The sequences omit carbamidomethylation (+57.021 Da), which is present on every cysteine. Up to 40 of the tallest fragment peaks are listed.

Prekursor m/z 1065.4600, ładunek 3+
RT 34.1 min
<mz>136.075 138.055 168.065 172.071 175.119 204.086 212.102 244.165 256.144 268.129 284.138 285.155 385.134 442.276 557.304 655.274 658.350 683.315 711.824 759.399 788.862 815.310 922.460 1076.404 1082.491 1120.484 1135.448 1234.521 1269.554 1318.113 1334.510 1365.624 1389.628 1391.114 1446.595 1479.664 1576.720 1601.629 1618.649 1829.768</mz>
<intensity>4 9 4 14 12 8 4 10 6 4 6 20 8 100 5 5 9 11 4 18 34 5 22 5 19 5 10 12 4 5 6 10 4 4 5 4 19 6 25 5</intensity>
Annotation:
Y immonium: 136.08
b2: 172.07
y1: 175.12
internal-NP: 212.10
internal-PW-CO: 256.14
b3-NH3: 268.13
internal-PW: 284.14
b3: 285.16
internal-PDGD: 385.13
y4: 442.28
y5: 557.30
y6: 658.35
y11²⁺: 683.32
y12²⁺: 711.82
y7: 759.40
y14²⁺: 788.86
y8: 922.46
y9: 1082.49
b9: 1120.48
b10: 1234.52
y22²⁺: 1269.55
y11: 1365.62
b12: 1446.60
y13: 1479.66
y14: 1576.72
b14-NH3: 1601.63
b14: 1618.65
Call: NGLEENFCRNPDGDPGGPWCYTTDPAVR [0.99]
Modifications: only the fixed ones | Theoretical neutral mass: 3193.3618 Da | Error: -1.1 ppm | Intensity explained: 83% | Bond coverage: 17 of 27 | Observed mass: 3193.358 Da

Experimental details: Derived from Homo sapiens. Sample conditions: material: urine; clinical group: healthy; extract: protein fraction (ultrafiltration retentate, digested); fraction: fraction 6; method: LC-MS/MS, Q Exactive. Fragmentation mode: HCD.